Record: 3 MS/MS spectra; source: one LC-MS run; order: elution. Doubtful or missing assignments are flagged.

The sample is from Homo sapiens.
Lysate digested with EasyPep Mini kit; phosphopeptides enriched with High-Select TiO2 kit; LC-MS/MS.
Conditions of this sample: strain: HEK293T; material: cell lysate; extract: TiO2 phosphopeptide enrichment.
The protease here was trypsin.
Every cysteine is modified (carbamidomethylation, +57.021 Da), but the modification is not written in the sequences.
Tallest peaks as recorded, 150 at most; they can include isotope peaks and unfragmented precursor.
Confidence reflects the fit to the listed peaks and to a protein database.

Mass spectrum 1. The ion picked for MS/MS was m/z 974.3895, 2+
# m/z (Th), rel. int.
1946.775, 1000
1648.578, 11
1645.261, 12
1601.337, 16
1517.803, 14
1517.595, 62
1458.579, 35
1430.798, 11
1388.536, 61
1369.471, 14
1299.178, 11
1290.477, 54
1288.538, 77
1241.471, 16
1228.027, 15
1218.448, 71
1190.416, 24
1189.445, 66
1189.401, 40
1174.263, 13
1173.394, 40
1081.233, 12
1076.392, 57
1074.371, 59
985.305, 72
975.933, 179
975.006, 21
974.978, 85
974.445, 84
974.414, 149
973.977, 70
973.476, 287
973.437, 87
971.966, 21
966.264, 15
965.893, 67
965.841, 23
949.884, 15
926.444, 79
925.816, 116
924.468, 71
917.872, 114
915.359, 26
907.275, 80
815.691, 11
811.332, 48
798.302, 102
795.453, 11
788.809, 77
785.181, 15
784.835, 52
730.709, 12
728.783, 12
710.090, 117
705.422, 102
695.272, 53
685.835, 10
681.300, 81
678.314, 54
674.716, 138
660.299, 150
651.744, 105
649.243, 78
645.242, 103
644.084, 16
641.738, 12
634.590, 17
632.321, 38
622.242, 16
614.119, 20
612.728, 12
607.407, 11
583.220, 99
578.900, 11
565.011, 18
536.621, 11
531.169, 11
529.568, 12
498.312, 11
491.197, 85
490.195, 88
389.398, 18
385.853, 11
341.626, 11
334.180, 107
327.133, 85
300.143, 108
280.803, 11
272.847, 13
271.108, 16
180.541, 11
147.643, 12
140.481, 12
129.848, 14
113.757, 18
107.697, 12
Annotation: 660.299: b5+; 490.195: b3+; 327.133: b2+; 1074.371: y9+; 811.332: y14++; 1189.401: y10+; 632.321: y6+; 1458.579: y13+
Proposed sequence: YYYAVVDCDS[Phospho]PETASK
Match confidence: 85%
Close rivals: -
Calculated monoisotopic mass: 1946.7645 Da; Mass error: -0.0 ppm; Intensity explained: 9%; Cleavages seen: 6 of 15; Organism: Homo sapiens

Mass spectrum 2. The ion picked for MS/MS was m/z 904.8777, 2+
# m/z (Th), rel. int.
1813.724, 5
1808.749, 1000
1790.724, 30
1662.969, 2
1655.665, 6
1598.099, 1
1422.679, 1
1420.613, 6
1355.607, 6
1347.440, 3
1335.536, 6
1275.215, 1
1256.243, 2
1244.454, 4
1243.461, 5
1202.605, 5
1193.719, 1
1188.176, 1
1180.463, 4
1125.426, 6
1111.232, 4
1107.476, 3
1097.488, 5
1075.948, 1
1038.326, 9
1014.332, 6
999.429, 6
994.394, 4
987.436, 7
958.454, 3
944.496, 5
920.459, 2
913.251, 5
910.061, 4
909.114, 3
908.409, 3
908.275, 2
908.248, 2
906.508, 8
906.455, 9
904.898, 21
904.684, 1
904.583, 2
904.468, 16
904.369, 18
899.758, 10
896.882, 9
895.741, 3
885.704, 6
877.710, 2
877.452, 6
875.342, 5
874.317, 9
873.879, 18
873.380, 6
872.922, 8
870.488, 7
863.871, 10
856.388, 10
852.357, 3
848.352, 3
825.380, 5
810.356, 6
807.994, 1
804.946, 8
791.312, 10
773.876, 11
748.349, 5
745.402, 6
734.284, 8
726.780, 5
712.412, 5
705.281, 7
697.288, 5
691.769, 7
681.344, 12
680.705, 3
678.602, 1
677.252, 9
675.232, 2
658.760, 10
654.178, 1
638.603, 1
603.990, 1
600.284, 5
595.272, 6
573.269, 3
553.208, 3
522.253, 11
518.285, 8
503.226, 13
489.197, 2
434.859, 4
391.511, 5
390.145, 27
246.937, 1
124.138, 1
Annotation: 1808.749: precursor+; 390.145: y2+; 503.226: y3+; 734.284: y11++; 705.281: y5+; 810.356: b7+; 1355.607: b12-CH4SO+; 1243.461: y9+; 1244.454: y9+ isotope; 852.357: y6+
Proposed sequence: DLISHDEM[Oxidation]FSDIY[Phospho]K
Match confidence: 60%
Close rivals: -

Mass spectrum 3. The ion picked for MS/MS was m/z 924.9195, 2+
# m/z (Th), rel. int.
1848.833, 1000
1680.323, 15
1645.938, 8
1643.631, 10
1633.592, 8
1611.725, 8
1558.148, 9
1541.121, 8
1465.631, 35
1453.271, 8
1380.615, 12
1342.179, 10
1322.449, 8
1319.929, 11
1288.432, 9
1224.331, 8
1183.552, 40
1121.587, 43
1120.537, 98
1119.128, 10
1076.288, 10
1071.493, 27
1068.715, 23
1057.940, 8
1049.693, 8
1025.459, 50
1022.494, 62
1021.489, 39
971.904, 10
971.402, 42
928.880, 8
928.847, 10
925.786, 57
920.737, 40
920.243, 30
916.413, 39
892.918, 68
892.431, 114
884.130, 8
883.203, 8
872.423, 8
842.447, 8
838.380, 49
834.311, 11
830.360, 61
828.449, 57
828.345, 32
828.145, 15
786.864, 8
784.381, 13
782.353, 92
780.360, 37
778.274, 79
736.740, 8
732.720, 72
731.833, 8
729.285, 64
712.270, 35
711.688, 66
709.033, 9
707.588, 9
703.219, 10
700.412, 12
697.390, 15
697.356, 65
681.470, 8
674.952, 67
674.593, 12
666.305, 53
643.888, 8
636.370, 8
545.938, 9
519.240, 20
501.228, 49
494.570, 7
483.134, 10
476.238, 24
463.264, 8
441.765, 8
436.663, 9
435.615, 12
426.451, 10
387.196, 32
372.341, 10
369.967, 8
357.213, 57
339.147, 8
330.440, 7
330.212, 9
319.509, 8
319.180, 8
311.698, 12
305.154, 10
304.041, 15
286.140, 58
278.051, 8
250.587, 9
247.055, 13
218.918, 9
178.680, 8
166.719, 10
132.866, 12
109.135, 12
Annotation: 1848.833: precursor+; 892.431: y8+; 1120.537: y10+; 782.353: y13++; 892.918: precursor-CH4SO++; 729.285: b6+; 286.140: b3+; 828.449: y8-CH4SO+; 501.228: y5-H2O+; 1183.552: b10+; 1021.489: y9+; 916.413: precursor-NH3++; 828.345: b7+; 519.240: y5+
Proposed sequence: VGEVTY[Phospho]VELLM[Oxidation]DAEGK
Match confidence: 85%
Close rivals: -
Calculated monoisotopic mass: 1847.8264 Da; Mass error: -1.1 ppm; Intensity explained: 51%; Cleavages seen: 6 of 15; Organism: Homo sapiens